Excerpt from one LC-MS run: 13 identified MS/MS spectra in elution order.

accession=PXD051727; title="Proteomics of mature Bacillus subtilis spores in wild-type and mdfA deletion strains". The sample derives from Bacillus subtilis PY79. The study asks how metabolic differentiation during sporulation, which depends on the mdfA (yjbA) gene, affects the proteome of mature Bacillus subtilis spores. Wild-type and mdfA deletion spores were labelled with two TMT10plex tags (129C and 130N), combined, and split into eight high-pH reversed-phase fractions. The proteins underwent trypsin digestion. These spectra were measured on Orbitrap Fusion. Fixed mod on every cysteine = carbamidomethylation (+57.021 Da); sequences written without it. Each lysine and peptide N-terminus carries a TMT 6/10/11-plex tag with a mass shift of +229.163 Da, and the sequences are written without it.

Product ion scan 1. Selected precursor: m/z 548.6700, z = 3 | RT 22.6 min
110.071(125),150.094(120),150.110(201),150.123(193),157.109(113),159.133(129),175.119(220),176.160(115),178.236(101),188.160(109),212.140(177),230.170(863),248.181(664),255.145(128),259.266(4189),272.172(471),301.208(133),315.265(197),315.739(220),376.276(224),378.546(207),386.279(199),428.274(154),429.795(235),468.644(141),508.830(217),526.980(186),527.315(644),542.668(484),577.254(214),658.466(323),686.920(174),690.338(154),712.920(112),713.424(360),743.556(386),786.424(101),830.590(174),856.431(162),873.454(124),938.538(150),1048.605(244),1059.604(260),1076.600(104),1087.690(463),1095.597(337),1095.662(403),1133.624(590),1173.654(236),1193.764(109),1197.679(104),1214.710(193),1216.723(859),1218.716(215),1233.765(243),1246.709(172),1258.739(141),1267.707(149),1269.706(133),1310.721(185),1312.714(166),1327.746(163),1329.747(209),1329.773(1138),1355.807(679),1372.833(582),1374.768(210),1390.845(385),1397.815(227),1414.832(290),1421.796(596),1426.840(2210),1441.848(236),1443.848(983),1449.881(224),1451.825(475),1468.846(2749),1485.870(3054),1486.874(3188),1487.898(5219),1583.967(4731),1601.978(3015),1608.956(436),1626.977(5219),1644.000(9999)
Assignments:
m/z 157.109: y1-H2O+
m/z 175.119: y1+
m/z 230.170: tag ion
m/z 255.145: y2-NH3+
m/z 272.172: y2+
m/z 301.208: b1+
m/z 386.279: b3++
m/z 428.274: y3+
m/z 429.795: b4++
m/z 508.830: b6++
m/z 542.668: precursor-H2O+++
m/z 658.466: b2+
m/z 686.920: b9++
m/z 743.556: a3+
m/z 786.424: y7+
m/z 856.431: y8-NH3+
m/z 873.454: y8+
m/z 1087.690: b7+
m/z 1216.723: b8+
m/z 1355.807: b9-NH3+
m/z 1372.833: b9+
m/z 1644.000: precursor+
Suggested sequence: AKLSGTAERPR
Confidence: 0.90
Also possible: none close
Modifications: only the fixed ones | Calculated mass: 1642.9884 Da | Protein's organism: Bacillus subtilis

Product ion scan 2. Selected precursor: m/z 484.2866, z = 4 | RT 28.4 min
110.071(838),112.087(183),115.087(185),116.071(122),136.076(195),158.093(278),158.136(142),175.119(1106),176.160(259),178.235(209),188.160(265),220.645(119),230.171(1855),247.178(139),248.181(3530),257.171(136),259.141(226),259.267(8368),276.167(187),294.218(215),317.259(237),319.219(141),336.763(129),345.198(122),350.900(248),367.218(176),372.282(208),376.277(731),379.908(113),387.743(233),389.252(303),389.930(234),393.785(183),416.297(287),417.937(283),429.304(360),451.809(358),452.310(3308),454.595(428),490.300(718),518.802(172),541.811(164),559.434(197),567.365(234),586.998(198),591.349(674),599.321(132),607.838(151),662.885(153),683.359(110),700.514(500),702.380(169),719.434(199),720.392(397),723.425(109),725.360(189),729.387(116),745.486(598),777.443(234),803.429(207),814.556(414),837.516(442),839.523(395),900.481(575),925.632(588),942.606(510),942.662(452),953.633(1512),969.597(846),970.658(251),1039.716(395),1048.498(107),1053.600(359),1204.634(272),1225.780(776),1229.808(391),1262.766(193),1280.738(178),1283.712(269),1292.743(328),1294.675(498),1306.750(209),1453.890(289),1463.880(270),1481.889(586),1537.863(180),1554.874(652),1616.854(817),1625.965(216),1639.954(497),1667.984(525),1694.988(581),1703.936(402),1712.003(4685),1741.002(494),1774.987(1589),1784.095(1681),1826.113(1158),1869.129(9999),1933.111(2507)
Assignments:
m/z 112.087: R-NH3 immonium
m/z 158.093: y1-NH3+
m/z 175.119: y1+
m/z 230.171: tag ion
m/z 259.141: y2-NH3+
m/z 276.167: y2+
m/z 294.218: b1++
m/z 389.252: y3+
m/z 490.300: y4+
m/z 559.434: a1+
m/z 591.349: y5+
m/z 700.514: b2+
m/z 702.380: y6-H2O+
m/z 720.392: y6+
m/z 803.429: y7-CH4SO+
m/z 814.556: b3+
m/z 900.481: y8-CH4SO+
m/z 942.662: a4+
m/z 953.633: b4-NH3+
m/z 970.658: b4+
m/z 1283.712: y11-CH4SO+
m/z 1481.889: b9-CH4SO+
Suggested sequence: KINRPM[Oxidation]ETTITR
Confidence: 0.90
Also possible: none close
Modifications: oxidation on M6 | Calculated mass: 1933.1185 Da | Protein's organism: Bacillus subtilis

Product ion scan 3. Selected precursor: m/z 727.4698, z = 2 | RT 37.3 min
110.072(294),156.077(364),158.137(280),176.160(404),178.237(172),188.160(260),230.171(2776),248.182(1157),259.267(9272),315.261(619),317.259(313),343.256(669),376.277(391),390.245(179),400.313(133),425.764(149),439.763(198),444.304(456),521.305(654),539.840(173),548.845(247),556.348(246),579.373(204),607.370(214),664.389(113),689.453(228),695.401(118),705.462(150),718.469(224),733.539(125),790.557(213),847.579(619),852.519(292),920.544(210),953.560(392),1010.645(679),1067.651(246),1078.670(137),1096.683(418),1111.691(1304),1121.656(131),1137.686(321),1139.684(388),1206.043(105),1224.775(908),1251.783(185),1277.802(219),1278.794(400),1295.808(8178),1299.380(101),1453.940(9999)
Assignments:
m/z 230.171: tag ion
m/z 315.261: a1+
m/z 343.256: b1+
m/z 376.277: y1+
m/z 444.304: b2+
m/z 539.840: b6++
m/z 556.348: y6++
m/z 579.373: a3+
m/z 607.370: b3+
m/z 664.389: b4+
m/z 718.469: precursor-H2O++
m/z 733.539: y2+
m/z 790.557: y3+
m/z 847.579: y4+
m/z 1010.645: y5+
m/z 1078.670: b6+
m/z 1111.691: y6+
m/z 1453.940: precursor+
Suggested sequence: LTYGGKK
Confidence: 0.90
Also possible: none close
Modifications: only the fixed ones | Calculated mass: 1452.9273 Da | Protein's organism: Bacillus subtilis

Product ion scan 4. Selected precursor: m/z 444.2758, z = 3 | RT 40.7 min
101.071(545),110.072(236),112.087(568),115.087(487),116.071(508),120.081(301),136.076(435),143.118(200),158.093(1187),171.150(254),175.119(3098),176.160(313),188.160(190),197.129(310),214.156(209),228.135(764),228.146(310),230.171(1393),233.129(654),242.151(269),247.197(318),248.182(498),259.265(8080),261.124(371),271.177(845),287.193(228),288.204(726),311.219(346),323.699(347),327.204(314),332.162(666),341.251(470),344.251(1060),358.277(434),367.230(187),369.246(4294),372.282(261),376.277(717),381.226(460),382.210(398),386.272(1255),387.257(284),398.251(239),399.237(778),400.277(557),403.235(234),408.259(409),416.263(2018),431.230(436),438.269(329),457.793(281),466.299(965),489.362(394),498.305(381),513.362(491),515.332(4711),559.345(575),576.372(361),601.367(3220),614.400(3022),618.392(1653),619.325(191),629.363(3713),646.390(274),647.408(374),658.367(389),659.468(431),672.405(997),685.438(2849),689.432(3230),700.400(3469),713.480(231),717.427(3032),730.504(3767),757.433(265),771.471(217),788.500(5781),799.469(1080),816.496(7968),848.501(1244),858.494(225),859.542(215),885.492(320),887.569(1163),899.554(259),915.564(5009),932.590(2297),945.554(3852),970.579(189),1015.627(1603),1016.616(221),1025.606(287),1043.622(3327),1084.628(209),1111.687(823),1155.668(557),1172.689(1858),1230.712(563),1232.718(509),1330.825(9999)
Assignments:
m/z 101.071: Q immonium
m/z 112.087: R-NH3 immonium
m/z 136.076: Y immonium
m/z 158.093: y1-NH3+
m/z 175.119: y1+
m/z 214.156: int(QL-CO)
m/z 228.135: int(VQ)
m/z 230.171: tag ion
m/z 233.129: int(PY-CO)
m/z 242.151: int(QL)
m/z 261.124: int(PY)
m/z 271.177: y2-NH3+
m/z 288.204: y2+
m/z 323.699: b3++
m/z 327.204: int(VVQ)
m/z 332.162: int(PYA)
m/z 358.277: a1+
m/z 386.272: b1+
m/z 398.251: y3-H2O+
m/z 399.237: y3-NH3+
m/z 416.263: y3+
m/z 431.230: int(PYAV)
m/z 466.299: b2-NH3+
m/z 498.305: y4-NH3+
m/z 515.332: y4+
m/z 614.400: y5+
m/z 618.392: a3+
m/z 629.363: b3-NH3+
m/z 646.390: b3+
m/z 685.438: y6+
m/z 689.432: a4+
m/z 700.400: b4-NH3+
m/z 717.427: b4+
m/z 788.500: a5+
m/z 799.469: b5-NH3+
m/z 816.496: b5+
m/z 848.501: y7+
m/z 887.569: a6+
m/z 915.564: b6+
m/z 945.554: y8+
m/z 1015.627: a7+
m/z 1025.606: b7-H2O+
m/z 1043.622: b7+
m/z 1330.825: precursor+
Suggested sequence: RPYAVVQLR
Confidence: 0.99
Also possible: none close
Modifications: only the fixed ones | Calculated mass: 1329.8084 Da | Protein's organism: Bacillus subtilis

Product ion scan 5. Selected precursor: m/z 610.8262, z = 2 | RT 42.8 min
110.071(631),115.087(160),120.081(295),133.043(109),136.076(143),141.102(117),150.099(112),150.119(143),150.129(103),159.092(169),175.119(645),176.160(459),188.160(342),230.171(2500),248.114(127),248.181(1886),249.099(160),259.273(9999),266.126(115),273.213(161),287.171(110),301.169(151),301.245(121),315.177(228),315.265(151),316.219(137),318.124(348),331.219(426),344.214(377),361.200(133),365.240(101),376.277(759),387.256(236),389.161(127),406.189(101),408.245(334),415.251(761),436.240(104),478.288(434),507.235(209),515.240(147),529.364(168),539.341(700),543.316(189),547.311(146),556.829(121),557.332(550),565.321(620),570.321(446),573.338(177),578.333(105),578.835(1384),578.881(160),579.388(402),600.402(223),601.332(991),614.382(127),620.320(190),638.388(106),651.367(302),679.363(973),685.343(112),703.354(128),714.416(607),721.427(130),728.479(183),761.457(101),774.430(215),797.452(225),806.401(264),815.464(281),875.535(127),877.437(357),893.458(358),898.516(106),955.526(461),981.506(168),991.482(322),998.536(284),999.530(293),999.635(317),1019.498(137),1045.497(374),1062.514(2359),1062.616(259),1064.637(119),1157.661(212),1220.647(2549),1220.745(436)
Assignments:
m/z 133.043: C(cam) immonium
m/z 159.092: W immonium
m/z 175.119: y1+
m/z 230.171: tag ion
m/z 316.219: a1+
m/z 318.124: y2-NH3+
m/z 344.214: b1+
m/z 387.256: a2+
m/z 389.161: y3-NH3+
m/z 406.189: y3+
m/z 415.251: b2+
m/z 507.235: y4+
m/z 573.338: a3+
m/z 601.332: b3+
m/z 620.320: y5+
m/z 714.416: b4+
m/z 797.452: b5-H2O+
m/z 806.401: y6+
m/z 815.464: b5+
m/z 877.437: y7+
m/z 1220.647: precursor+
Suggested sequence: NAWITACR
Confidence: 0.90
Also possible: none close
Modifications: only the fixed ones | Calculated mass: 1219.6335 Da | Protein's organism: Bacillus subtilis

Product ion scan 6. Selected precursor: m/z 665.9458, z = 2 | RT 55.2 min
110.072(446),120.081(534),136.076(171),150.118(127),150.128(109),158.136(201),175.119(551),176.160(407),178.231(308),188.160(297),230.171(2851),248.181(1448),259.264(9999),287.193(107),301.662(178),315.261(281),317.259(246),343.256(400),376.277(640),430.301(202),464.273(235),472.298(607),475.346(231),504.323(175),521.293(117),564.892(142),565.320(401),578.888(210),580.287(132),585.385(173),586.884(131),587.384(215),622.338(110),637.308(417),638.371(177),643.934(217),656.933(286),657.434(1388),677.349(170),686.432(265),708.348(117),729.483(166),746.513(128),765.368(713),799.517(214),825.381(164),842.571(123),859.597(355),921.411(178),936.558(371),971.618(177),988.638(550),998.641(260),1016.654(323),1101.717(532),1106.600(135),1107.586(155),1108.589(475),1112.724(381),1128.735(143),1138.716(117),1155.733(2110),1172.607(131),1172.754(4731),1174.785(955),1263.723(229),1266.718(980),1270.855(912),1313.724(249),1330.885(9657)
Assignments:
m/z 175.119: y1+
m/z 230.171: tag ion
m/z 315.261: a1+
m/z 343.256: b1+
m/z 430.301: y5++
m/z 472.298: b2+
m/z 578.888: b6++
m/z 585.385: b3+
m/z 657.434: precursor-NH3++
m/z 686.432: b4+
m/z 729.483: y4-NH3+
m/z 746.513: y4+
m/z 799.517: b5+
m/z 842.571: y5-NH3+
m/z 859.597: y5+
m/z 971.618: y6-NH3+
m/z 988.638: y6+
m/z 1330.885: precursor+
Suggested sequence: LEITLKR
Confidence: 0.90
Also possible: none close
Modifications: only the fixed ones | Calculated mass: 1329.8750 Da | Protein's organism: Bacillus subtilis

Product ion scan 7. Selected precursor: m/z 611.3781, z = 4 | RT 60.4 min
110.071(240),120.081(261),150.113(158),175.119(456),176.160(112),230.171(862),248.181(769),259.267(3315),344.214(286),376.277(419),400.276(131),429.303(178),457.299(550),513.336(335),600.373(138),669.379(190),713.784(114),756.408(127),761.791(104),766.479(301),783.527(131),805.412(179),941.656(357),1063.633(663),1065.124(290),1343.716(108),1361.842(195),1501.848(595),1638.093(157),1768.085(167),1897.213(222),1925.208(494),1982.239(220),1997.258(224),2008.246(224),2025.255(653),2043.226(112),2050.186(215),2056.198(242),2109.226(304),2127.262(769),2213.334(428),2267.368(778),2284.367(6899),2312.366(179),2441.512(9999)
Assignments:
m/z 175.119: y1+
m/z 230.171: tag ion
m/z 400.276: b2+
m/z 713.784: b14+++
m/z 805.412: y7+
m/z 941.656: b5+
m/z 1501.848: y11+
m/z 1638.093: b9+
m/z 1897.213: a12+
m/z 1925.208: b12+
m/z 2008.246: b13-H2O+
m/z 2043.226: y14+
Suggested sequence: GILAKPLKEGTETIER
Confidence: 0.90
Also possible: none close
Modifications: only the fixed ones | Calculated mass: 2441.4826 Da | Protein's organism: Bacillus subtilis

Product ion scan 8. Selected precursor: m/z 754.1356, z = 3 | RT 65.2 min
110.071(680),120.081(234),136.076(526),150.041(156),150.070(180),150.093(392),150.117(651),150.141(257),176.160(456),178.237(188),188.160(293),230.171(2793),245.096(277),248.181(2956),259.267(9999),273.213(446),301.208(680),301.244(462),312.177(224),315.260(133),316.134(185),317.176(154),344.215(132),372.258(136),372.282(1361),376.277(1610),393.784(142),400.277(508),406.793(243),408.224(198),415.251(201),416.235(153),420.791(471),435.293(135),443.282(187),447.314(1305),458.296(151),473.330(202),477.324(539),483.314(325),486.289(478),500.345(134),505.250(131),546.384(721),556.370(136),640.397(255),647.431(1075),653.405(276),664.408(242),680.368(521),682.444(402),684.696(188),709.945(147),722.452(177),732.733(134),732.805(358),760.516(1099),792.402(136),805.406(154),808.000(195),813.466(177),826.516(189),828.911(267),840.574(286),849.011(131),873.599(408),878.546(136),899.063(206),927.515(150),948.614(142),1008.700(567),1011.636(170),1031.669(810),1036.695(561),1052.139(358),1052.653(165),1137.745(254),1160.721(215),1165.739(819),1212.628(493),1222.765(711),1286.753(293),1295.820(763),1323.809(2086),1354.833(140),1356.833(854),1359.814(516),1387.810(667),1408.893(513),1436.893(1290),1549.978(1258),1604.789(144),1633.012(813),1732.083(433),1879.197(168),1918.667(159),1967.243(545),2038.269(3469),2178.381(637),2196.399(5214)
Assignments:
m/z 230.171: tag ion
m/z 273.213: a1+
m/z 301.208: b1+
m/z 372.282: a2+
m/z 376.277: y1+
m/z 400.277: b2+
m/z 447.314: y2+
m/z 483.314: b3-CH4SO+
m/z 546.384: y3+
m/z 647.431: y4+
m/z 732.805: precursor-CH4SO+++
m/z 760.516: y5+
m/z 840.574: b4-CH4SO+
m/z 849.011: b12-H2O++
m/z 873.599: y6+
m/z 1031.669: y8+
m/z 1036.695: b6-CH4SO+
m/z 1160.721: y9+
m/z 1165.739: b7-CH4SO+
m/z 1222.765: b8-CH4SO+
m/z 1286.753: b8+
m/z 1323.809: b9-CH4SO+
m/z 1356.833: y11+
m/z 1359.814: a9+
m/z 1387.810: b9+
m/z 1436.893: b10-CH4SO+
m/z 1549.978: b11-CH4SO+
Suggested sequence: AVM[Oxidation]KPVEGTILTVAK
Confidence: 0.99
Also possible: none close
Modifications: oxidation on M3 | Calculated mass: 2259.3845 Da | Protein's organism: Bacillus subtilis

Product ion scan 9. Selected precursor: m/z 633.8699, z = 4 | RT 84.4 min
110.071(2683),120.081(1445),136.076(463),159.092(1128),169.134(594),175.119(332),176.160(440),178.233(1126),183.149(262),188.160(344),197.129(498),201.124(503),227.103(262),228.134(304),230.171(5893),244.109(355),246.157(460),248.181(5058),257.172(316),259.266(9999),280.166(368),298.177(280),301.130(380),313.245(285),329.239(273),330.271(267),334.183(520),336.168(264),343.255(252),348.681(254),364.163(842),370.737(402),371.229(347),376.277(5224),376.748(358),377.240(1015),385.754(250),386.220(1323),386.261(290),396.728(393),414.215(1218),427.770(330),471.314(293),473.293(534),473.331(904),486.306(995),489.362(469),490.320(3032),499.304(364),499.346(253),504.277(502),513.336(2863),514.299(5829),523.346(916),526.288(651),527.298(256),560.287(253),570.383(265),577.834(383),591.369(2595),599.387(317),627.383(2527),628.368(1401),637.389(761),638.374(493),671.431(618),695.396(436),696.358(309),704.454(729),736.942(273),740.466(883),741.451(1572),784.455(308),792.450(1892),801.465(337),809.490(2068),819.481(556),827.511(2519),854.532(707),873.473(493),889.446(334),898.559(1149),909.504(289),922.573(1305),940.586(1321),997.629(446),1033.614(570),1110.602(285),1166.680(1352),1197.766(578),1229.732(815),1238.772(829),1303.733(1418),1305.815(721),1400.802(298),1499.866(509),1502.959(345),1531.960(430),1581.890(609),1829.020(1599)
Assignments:
m/z 110.071: H immonium
m/z 120.081: F immonium
m/z 169.134: int(PV-CO)
m/z 197.129: int(PV)
m/z 201.124: int(LS)
m/z 227.103: int(PE)
m/z 230.171: tag ion
m/z 280.166: int(SLP-H2O)
m/z 298.177: int(SLP)
m/z 364.163: int(PEH)
m/z 370.737: b4++
m/z 376.277: y1+
m/z 377.240: b1+
m/z 473.293: y2-NH3+
m/z 486.306: a2+
m/z 490.320: y2+
m/z 514.299: b2+
m/z 526.288: int(PVTID)
m/z 560.287: int(PEHPV)
m/z 591.369: y3+
m/z 599.387: a3+
m/z 627.383: b3+
m/z 704.454: y4+
m/z 740.466: b4+
m/z 801.465: y5-H2O+
m/z 809.490: b5-H2O+
m/z 819.481: y5+
m/z 922.573: b6-H2O+
m/z 940.586: b6+
m/z 1033.614: y7+
m/z 1166.680: b8+
m/z 1229.732: y9+
m/z 1303.733: b9+
m/z 1400.802: b10+
m/z 1499.866: b11+
m/z 1829.020: b14+
Suggested sequence: FHILSLPEHPVTIDLTNK
Confidence: 0.99
Also possible: none close
Modifications: only the fixed ones | Calculated mass: 2531.4517 Da | Protein's organism: Bacillus subtilis

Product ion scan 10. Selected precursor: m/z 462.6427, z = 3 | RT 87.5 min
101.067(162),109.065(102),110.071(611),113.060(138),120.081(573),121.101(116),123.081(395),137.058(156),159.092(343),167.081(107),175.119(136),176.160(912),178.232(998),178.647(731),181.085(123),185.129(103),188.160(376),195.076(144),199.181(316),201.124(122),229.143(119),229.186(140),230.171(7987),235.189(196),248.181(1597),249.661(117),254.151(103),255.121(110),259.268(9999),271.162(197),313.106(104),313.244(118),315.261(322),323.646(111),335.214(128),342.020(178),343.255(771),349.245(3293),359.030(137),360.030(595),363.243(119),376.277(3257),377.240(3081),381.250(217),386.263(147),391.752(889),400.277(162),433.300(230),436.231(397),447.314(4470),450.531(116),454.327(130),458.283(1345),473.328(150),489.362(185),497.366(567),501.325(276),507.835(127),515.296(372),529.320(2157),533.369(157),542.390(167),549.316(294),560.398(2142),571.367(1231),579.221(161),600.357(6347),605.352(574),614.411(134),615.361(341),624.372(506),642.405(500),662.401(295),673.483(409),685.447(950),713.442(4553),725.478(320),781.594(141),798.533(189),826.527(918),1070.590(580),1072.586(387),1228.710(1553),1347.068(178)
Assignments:
m/z 230.171: tag ion
m/z 315.261: a1+
m/z 343.255: b1+
m/z 376.277: y1+
m/z 447.314: y2+
m/z 458.283: b2+
m/z 501.325: a3+
m/z 529.320: b3+
m/z 542.390: y3-H2O+
m/z 560.398: y3+
m/z 600.357: b4+
m/z 673.483: y4+
m/z 685.447: a5+
m/z 713.442: b5+
m/z 798.533: a6+
m/z 826.527: b6+
Suggested sequence: LDAALLLAK
Confidence: 0.99
Also possible: none close
Modifications: only the fixed ones | Calculated mass: 1384.9059 Da | Protein's organism: Bacillus subtilis

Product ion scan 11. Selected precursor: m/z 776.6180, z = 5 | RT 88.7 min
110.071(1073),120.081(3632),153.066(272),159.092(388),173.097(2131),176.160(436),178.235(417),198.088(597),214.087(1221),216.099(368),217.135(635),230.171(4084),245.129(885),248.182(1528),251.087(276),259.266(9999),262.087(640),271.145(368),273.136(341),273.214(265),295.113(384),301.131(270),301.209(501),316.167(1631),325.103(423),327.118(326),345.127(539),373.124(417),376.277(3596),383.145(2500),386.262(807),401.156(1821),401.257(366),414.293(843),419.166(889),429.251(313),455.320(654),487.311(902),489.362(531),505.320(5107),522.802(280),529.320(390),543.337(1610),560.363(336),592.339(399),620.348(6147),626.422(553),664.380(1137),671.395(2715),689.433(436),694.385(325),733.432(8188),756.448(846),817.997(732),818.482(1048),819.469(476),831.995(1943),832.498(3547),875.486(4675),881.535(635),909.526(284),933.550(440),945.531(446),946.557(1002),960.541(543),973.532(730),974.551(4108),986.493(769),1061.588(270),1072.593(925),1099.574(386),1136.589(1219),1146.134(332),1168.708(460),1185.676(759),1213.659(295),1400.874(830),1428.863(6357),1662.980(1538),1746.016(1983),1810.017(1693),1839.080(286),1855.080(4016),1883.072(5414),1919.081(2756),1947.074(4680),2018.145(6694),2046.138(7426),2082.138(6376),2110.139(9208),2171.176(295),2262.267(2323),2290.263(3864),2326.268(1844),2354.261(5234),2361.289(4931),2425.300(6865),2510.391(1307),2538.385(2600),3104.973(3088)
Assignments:
m/z 110.071: H immonium
m/z 120.081: F immonium
m/z 198.088: int(NT-H2O)
m/z 216.099: int(NT)
m/z 217.135: int(PF-CO)
m/z 230.171: tag ion
m/z 245.129: int(PF)
m/z 262.087: int(M[Oxidation]N)
m/z 273.136: int(HY-CO)
m/z 273.214: a1+
m/z 295.113: int(FM[Oxidation])
m/z 301.131: int(HY)
m/z 301.209: b1+
m/z 316.167: int(PFA)
m/z 376.277: y1+
m/z 414.293: b2+
m/z 429.251: int(PFAI)
m/z 455.320: int(PK)
m/z 487.311: y2-H2O+
m/z 505.320: y2+
m/z 543.337: b3+
m/z 620.348: y3+
m/z 671.395: b4+
m/z 689.433: int(PKPH)
m/z 733.432: y4+
m/z 831.995: b11++
m/z 832.498: y5+
m/z 875.486: b6+
m/z 933.550: y6+
m/z 946.557: a7+
m/z 973.532: int(PKPHM[Oxidation]H)
m/z 974.551: b7+
m/z 1400.874: a9+
m/z 1428.863: b9+
m/z 1662.980: b11+
m/z 1746.016: b12-CH4SO+
m/z 1810.017: b12+
m/z 1883.072: b13-CH4SO+
m/z 1919.081: a13+
m/z 1947.074: b13+
m/z 2046.138: b14-CH4SO+
m/z 2082.138: a14+
m/z 2110.139: b14+
m/z 2290.263: b16-CH4SO+
m/z 2326.268: a16+
m/z 2354.261: b16+
m/z 2361.289: b17-CH4SO+
m/z 2425.300: b17+
m/z 2510.391: a18+
m/z 2538.385: b18+
Suggested sequence: ALEQFGVPKPHM[Oxidation]HYPFAIFM[Oxidation]NTVLDEK
Confidence: 0.99
Also possible: none close
Modifications: oxidation on M12 and oxidation on M20 | Calculated mass: 3878.0508 Da | Protein's organism: Bacillus subtilis

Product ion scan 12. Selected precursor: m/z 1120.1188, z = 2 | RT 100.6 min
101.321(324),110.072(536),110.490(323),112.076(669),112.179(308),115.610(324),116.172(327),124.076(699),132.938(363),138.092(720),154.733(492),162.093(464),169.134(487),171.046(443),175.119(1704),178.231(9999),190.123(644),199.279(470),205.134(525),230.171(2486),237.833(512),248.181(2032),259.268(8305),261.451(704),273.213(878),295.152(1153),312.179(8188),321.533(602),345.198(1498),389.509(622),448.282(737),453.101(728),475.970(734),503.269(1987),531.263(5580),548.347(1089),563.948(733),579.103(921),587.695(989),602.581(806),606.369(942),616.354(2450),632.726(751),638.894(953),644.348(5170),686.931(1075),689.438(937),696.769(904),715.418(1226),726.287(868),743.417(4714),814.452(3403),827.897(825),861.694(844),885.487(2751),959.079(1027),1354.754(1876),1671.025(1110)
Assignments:
m/z 110.072: H immonium
m/z 175.119: y1+
m/z 230.171: tag ion
m/z 295.152: y2-NH3+
m/z 312.179: y2+
m/z 345.198: b1+
m/z 503.269: a3+
m/z 531.263: b3+
m/z 616.354: a4+
m/z 644.348: b4+
m/z 715.418: a5+
m/z 743.417: b5+
m/z 814.452: b6+
m/z 885.487: b7+
m/z 1354.754: y12+
Suggested sequence: DGEIVAAPVLALSLSFDHR
Confidence: 0.90
Also possible: none close
Modifications: only the fixed ones | Calculated mass: 2238.2211 Da | Protein's organism: Bacillus subtilis

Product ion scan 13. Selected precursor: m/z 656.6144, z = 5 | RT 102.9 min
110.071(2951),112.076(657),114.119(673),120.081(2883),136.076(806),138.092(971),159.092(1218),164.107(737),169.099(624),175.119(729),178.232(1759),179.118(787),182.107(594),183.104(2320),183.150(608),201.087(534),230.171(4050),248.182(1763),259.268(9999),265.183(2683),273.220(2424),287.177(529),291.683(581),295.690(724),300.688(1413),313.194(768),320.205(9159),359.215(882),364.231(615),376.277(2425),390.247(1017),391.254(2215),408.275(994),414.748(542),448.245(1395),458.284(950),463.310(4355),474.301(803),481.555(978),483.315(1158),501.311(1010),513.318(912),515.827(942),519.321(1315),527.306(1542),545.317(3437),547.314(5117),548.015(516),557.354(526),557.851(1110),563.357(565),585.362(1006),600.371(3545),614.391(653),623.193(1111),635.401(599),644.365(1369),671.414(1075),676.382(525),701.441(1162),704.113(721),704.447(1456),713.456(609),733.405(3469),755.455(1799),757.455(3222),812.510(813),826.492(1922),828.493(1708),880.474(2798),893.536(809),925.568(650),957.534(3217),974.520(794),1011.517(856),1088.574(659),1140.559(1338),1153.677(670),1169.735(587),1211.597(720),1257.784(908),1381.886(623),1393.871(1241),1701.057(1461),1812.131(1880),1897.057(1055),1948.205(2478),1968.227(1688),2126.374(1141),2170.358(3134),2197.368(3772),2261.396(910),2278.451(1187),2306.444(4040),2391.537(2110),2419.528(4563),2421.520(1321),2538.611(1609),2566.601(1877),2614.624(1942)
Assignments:
m/z 110.071: H immonium
m/z 120.081: F immonium
m/z 230.171: tag ion
m/z 291.683: y3-H2O++
m/z 300.688: y3++
m/z 359.215: b1+
m/z 376.277: y1+
m/z 458.284: b2+
m/z 463.310: y2+
m/z 527.306: b3-H2O+
m/z 545.317: b3+
m/z 600.371: y3+
m/z 704.113: b13+++
m/z 704.447: b13+++ isotope
m/z 713.456: y4+
m/z 755.455: b5+
m/z 812.510: b11++
m/z 826.492: b6+
m/z 925.568: b7+
m/z 1153.677: b9+
m/z 1169.735: y8+
m/z 2126.374: y12+
m/z 2278.451: a15+
m/z 2306.444: b15+
m/z 2391.537: a16+
m/z 2419.528: b16+
m/z 2538.611: a17+
m/z 2566.601: b17+
Suggested sequence: EVSPLAVIDKIEKPVLFIHSK
Confidence: 0.90
Also possible: none close
Modifications: only the fixed ones | Calculated mass: 3278.0189 Da | Protein's organism: Bacillus subtilis